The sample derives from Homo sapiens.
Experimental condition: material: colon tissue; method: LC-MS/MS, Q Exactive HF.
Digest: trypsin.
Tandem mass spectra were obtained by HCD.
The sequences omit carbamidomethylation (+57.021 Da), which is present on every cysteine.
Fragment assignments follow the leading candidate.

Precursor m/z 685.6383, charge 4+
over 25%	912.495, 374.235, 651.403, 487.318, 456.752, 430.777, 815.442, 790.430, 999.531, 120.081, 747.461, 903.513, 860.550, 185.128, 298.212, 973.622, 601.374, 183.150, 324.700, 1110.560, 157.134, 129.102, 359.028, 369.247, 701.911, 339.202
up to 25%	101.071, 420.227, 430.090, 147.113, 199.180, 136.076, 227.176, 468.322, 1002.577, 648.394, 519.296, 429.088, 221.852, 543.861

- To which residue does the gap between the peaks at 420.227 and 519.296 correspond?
  The difference is 99.069, which corresponds to valine (V), residue mass 99.068.

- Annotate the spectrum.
  147.113: y1 +K, 420.227: y3 +CL, 519.296: y4 +V, 815.442: y7 +PAQ, 912.495: y8 +P, 456.752: y8 2+, 999.531: y9 +S, 648.394: b5, 324.700: b5 2+, 747.461: b6 +V, 374.235: b6 2+, 860.550: b7 +I, 430.777: b7 2+, 973.622: b8 +L, 487.318: b8 2+, 543.861: b9 2+ +L, 601.374: b10 2+ +D, 701.911: b12 2+ +SN, 129.102: y1-H2O, 1110.560: y10-NH3, 1002.577: b18-H2O 2+, 199.180: internal IL-CO, 227.176: internal IL, 339.202: internal PLQ, 101.071: imm Q

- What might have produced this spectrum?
  LRHLQVILLDSNPLQSPPAQVCLK
Reliability: 0.99
Not ruled out: none close

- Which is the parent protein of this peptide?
  Leucine-rich repeat and calponin homology domain-containing protein 4 (LRCH4, O75427), residues 226 to 249.

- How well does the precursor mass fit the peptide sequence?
  theoretical_mz=685.6389; error=-0.9 ppm.

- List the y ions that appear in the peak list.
  y1, y3, y4, y7, y8 and y9.